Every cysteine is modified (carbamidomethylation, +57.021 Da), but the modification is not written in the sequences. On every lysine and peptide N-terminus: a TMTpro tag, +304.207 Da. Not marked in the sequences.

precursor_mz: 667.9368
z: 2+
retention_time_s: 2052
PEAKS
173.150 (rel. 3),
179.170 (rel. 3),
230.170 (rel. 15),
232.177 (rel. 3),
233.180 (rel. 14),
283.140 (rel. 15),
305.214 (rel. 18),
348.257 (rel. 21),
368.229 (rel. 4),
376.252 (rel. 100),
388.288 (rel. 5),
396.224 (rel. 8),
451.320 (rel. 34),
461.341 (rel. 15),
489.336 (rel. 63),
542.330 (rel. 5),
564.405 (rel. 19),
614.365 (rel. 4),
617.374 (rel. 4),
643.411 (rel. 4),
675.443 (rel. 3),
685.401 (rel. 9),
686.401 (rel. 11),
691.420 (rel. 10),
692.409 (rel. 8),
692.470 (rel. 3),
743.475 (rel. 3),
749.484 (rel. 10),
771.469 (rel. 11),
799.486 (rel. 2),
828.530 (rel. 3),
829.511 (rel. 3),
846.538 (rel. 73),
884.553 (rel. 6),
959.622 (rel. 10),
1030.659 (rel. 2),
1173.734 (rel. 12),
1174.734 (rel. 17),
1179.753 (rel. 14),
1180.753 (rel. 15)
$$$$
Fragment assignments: 283.140 (PGQ internal); 305.214 (whole tag); 348.257 (a1); 376.252 (b1); 396.224 (LPGQ internal); 451.320 (y1); 461.341 (a2); 489.336 (b2); 564.405 (y2); 643.411 (b4); 675.443 (y3-NH3); 692.470 (y3); 743.475 (a5); 749.484 (y4); 771.469 (b5); 829.511 (y5-NH3); 846.538 (y5); 884.553 (b6); 959.622 (y6)
Proposed sequence: ALPGQLK, near certain
Formula: C49[13C]14H109N11[15N]4O15
Intensity explained: 72%
Cleavages seen: 6 of 6
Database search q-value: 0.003
Source protein: Glutathione S-transferase P (GSTP1, P09211)
Organism: Homo sapiens
Neutral mass: 1333.859 Da
Order taken from the database: none

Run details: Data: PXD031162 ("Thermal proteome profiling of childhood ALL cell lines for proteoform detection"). Origin (species): Homo sapiens. Sample conditions: material: cells; health: childhood B cell precursor acute lymphoblastic leukemia; extract: soluble protein after heat treatment; fraction: 56. The proteins were cleaved with trypsin. Fragmentation was carried out by HCD, with Q Exactive HF as the instrument.